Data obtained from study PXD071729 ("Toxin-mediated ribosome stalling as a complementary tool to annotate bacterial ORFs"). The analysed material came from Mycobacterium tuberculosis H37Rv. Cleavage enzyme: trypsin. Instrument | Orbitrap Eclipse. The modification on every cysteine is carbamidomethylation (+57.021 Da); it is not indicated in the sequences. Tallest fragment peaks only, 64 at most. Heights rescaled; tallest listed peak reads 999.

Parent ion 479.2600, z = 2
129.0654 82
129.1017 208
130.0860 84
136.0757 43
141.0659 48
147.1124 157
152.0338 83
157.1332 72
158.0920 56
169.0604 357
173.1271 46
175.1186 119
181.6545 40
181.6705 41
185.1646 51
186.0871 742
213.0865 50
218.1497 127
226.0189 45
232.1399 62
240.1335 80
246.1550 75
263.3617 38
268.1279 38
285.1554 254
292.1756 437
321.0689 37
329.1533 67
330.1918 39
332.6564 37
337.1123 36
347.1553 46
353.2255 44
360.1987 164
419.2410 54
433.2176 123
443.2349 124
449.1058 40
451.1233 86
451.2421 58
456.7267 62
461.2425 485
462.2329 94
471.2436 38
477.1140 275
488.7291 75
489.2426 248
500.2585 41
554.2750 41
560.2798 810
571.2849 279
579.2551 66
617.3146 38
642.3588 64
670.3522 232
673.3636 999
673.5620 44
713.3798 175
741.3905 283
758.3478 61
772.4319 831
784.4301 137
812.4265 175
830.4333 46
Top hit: GQVLAEQGR
ID confidence: 99%
Also possible: none
Modifications: none
Formula: C39H68N14O14
Monoisotopic mass: 956.5039 Da
Precursor error: +1.6 ppm
Matched intensity: 47%
Cleavages seen: 7 of 8
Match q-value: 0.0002
From protein: Possible conserved transmembrane protein (Rv3694c, O69662)
Species: Mycobacterium tuberculosis
Residues the ladder does not order: G1-Q2
Fragment ions: 158.0920 = a2, 169.0604 = b2-NH3, 175.1186 = y1, 186.0871 = b2, 232.1399 = y2, 268.1279 = b3-NH3, 285.1554 = b3, 360.1987 = y3, 489.2426 = y4, 560.2798 = y5, 673.3636 = y6, 772.4319 = y7
Another precursor seems to contribute: RGDLEVAAK (2+), giving 147.1124 = y1, 218.1497 = y2, 571.2849 = b5, 670.3522 = b6, 741.3905 = b7, 812.4265 = b8